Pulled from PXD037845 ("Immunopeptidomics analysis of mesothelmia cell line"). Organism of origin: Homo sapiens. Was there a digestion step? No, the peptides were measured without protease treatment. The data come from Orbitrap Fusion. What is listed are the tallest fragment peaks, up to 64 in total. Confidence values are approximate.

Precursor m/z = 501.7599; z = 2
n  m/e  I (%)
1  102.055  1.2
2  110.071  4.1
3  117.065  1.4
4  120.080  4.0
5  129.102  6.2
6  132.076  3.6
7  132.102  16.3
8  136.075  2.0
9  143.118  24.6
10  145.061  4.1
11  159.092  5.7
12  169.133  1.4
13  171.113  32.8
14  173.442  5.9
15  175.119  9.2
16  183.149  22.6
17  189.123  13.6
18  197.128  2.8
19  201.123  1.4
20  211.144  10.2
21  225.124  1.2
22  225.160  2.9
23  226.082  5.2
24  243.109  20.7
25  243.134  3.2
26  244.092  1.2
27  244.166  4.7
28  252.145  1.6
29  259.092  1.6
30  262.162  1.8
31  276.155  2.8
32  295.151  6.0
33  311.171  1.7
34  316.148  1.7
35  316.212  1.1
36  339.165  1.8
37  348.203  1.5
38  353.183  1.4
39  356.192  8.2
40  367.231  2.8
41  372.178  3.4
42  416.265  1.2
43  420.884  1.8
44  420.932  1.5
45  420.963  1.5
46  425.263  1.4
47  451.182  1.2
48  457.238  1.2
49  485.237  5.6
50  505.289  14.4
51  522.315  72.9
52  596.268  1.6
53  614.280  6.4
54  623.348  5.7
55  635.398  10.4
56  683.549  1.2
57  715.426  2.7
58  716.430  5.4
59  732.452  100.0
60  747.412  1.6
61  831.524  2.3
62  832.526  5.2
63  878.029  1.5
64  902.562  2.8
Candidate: NQIEEISGL (99%)
Modified residues: none; Bond coverage: 7 of 8; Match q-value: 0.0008; Neutral mass: 1001.505 Da
Assigned peaks: 132.10 = y1 | 189.12 = y2 | 276.16 = y3 | 243.11 = b2 | 356.19 = b3 | 485.24 = b4 | 614.28 = b5 | 226.08 = b2-NH3 | 339.17 = b3-NH3 | 596.27 = b5-H2O | 457.24 = a4 | 102.06 = E immonium
Likely co-fragmented peptide: VAVPLPLHR/2 at m/z 501.32, with 171.11 = b2 | 175.12 = y1 | 367.23 = b4 | 425.26 = y3 | 522.32 = y4 | 635.40 = y5 | 732.45 = y6 | 831.52 = y7 | 902.56 = y8